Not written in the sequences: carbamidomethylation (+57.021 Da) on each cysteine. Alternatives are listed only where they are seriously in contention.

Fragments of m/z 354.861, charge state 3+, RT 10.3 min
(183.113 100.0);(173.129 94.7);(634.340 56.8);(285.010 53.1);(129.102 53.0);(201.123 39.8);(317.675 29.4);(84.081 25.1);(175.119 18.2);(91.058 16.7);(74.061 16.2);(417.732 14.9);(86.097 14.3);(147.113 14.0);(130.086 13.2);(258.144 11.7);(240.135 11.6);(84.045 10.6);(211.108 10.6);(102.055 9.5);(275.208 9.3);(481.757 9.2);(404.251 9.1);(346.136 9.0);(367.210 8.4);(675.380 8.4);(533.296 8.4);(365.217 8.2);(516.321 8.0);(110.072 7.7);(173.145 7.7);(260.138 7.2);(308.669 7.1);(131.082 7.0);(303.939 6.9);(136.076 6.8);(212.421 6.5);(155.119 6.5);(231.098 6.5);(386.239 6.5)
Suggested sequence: EVTVTEEKK
Estimated confidence: 0.99
Molecular formula: C45H79N11O18 | Matched intensity: 46% | Cleavages seen: 7 of 8 | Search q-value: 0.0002 | Source protein: Titin (Ttn, A2ASS6) | Protein positions: 10592-10600 | Taxon: Mus musculus | Observed mass: 1061.561 Da | Order not shown by the fragments: E1-V2
What each peak is:
634.34  y5+
129.10  y1-H2O+
201.12  a2+
317.68  y5++
84.08  imm(K-NH3)
74.06  y1++
417.73  y7++
147.11  y1+
130.09  y1-NH3+
258.14  y4-H2O++
84.05  imm(E-H2O)
211.11  b2-H2O+
102.06  a1+
275.21  y2+
404.25  y3+
367.21  y6++
533.30  y4+
308.67  y5-H2O++
386.24  y3-H2O+

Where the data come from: The sample originates from Mus musculus. Protease: trypsin. How were the spectra acquired? On Q Exactive HF, using HCD.